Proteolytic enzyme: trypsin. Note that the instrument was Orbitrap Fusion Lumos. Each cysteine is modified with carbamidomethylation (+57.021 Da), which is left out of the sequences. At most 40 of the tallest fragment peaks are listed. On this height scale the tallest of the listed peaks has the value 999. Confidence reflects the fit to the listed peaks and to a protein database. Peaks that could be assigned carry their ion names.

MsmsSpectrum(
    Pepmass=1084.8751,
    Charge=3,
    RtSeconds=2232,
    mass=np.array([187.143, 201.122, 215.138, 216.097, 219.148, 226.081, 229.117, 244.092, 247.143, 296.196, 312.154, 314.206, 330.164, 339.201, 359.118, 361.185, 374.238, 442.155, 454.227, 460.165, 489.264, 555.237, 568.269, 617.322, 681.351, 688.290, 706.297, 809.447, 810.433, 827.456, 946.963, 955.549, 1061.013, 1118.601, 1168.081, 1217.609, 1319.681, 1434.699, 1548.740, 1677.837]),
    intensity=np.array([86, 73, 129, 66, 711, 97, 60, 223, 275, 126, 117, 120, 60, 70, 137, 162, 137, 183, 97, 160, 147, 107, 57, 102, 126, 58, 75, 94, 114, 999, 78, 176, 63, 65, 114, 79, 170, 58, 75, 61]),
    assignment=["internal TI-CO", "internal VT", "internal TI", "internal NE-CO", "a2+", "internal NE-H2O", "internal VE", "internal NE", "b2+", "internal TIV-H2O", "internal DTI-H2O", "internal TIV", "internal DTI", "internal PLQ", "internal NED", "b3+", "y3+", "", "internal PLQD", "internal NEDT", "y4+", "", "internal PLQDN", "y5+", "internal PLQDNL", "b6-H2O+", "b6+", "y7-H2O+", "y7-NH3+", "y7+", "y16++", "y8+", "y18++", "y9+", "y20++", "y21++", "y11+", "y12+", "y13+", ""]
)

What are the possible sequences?
FVNEDTIVTIVETDKNDSNYKPLQDNLK
Confidence: 99%

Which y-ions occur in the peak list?
y3, y4, y5, y7, y8, y9, y11, y12, y13, y16, y18, y20 and y21.

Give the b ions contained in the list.
b2, b3 and b6.

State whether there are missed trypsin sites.
The sequence shows 1: after K15.